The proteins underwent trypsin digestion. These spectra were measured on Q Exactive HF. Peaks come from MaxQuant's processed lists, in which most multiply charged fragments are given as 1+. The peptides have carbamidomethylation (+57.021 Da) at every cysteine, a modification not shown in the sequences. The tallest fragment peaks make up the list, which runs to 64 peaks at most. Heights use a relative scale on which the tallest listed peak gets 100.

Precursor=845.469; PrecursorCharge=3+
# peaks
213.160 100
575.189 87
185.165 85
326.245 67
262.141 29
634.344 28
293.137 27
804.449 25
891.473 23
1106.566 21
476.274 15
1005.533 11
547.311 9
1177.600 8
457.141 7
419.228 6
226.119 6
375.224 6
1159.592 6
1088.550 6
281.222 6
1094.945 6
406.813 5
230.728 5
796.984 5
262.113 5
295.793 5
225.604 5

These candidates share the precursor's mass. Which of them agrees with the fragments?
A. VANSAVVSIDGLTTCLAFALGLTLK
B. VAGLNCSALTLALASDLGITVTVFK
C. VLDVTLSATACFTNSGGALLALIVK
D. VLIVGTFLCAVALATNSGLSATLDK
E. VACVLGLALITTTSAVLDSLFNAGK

VLIVGTFLCAVALATNSGLSATLDK, option D. Per candidate, the matched b and y ions number 0 for A, 0 for B, 1 for C, 12 for D and 0 for E.

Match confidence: 0.99
Peaks accounted for:
a2: 185.165
b2: 213.160
y2: 262.141
b3: 326.245
y3: 375.224
int. GTFL: 419.228
y4: 476.274
y5: 547.311
y6: 634.344
y8: 804.449
y9: 891.473
y10: 1005.533
y11-H2O: 1088.550
y11: 1106.566
y12-H2O: 1159.592
y12: 1177.600